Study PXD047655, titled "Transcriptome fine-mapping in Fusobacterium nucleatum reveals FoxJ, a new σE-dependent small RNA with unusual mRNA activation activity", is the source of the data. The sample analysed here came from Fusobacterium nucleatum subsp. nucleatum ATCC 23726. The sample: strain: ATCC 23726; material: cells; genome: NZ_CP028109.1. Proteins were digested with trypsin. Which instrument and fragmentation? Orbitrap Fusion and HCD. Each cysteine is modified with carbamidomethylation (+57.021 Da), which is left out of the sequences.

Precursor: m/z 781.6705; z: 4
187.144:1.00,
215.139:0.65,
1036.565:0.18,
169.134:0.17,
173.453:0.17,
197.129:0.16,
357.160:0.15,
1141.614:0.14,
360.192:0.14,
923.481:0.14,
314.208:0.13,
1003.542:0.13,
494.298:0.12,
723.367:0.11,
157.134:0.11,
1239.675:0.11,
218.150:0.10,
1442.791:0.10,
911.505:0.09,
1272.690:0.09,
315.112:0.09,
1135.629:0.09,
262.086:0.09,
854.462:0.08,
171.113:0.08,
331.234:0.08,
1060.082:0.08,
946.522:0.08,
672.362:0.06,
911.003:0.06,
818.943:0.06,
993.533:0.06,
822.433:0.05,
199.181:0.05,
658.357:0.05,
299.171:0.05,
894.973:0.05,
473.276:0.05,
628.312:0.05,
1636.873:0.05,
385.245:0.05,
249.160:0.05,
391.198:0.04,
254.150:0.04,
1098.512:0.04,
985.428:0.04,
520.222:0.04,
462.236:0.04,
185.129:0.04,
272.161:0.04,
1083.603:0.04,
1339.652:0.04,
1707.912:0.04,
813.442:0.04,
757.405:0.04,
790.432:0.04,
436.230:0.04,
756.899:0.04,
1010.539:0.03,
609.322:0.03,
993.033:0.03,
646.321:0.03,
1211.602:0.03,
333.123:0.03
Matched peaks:
- 218.150: y2
- 331.234: y3
- 494.298: y4
- 609.322: y5
- 723.367: y6
- 822.433: y7
- 923.481: y8
- 1036.565: y9
- 1135.629: y10
- 1272.690: y11
- 1442.791: y13
- 790.432: y14 2+
- 1636.873: y15
- 818.943: y15 2+
- 1707.912: y16
- 854.462: y16 2+
- 911.003: y17 2+
- 946.522: y18 2+
- 1003.542: y19 2+
- 1060.082: y20 2+
- 1141.614: y21 2+
- 1239.675: y23 2+
- 215.139: b2
- 314.208: b3
- 385.245: b4
- 646.321: b6
- 197.129: b2-H2O
- 628.312: b6-H2O
- 187.144: a2
- 157.134: int. AL-CO
- 171.113: int. VA
- 185.129: int. AL
- 254.150: int. VAT-H2O
- 262.086: int. TC
- 272.161: int. VAT
- 299.171: int. LNA
- 315.112: int. ATC-H2O
- 333.123: int. ATC
- 357.160: int. CPV
- 360.192: int. PVY
- 391.198: int. YLN
- 462.236: int. YLNA
- 473.276: int. PVYL
- 520.222: int. CPVY
- 658.357: int. PVYLNA
- 911.505: y17 2+ isotope
Interpretation: TLVATCPVYLNALAGHGIHVITVNDYLAK
Reliability: 0.99
Elemental formula: C142H227N37O40S; Calculated mass: 3122.6587 Da; Explained intensity: 84%; Bonds covered: 23 of 28; Protein: Protein translocase subunit SecA (secA, D5RFL2); Position in protein: 109-137; Species: Fusobacterium nucleatum